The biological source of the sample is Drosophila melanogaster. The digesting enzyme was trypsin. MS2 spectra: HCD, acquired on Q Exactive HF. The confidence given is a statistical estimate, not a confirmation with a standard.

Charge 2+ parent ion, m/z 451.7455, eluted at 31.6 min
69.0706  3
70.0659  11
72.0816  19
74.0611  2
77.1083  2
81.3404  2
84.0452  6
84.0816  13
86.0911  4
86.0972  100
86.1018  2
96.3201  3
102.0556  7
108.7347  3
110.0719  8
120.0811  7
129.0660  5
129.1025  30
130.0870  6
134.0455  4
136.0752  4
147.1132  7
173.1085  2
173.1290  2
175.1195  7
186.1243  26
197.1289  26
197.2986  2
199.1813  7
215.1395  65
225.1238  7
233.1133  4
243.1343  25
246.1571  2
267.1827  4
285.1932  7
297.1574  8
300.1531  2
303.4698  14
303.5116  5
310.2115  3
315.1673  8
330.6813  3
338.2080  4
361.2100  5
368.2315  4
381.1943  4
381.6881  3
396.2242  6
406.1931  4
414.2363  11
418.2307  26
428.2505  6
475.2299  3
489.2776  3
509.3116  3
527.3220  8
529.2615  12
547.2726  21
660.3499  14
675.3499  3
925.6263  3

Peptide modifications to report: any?
Modifications to report: none.

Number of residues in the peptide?
It has 8 residues.

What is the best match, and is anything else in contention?
EIIEGKVD (prob. 99%)

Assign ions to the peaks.
L/I immonium 86.0972, a2 215.1395, y4 418.2307, internal-GK 186.1243, b2 243.1343, y5 547.2726, V immonium 72.0816, y6 660.3499, K-NH3 immonium 84.0816, y5-H2O 529.2615, internal-EGKV 414.2363, internal-EGK 315.1673, internal-EGK-H2O 297.1574, a1 102.0556, b2-H2O 225.1238, internal-GKV 285.1932, internal-IEGK 428.2505, E-H2O immonium 84.0452, y3 361.2100, b3-H2O 338.2080, y1 134.0455, y2 233.1133, y6²⁺ 330.6813, internal-IEG 300.1531

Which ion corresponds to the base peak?
That peak, m/z 86.0972, is L/I immonium: the immonium ion of leucine or isoleucine.

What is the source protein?
Nucleosome assembly protein NAP-1 (Nap1, Q24150), residues 98 to 105.

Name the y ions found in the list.
y1, y2, y3, y4, y5 and y6.

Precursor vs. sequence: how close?
The theoretical m/z is 451.7451, which gives an error of +0.9 ppm.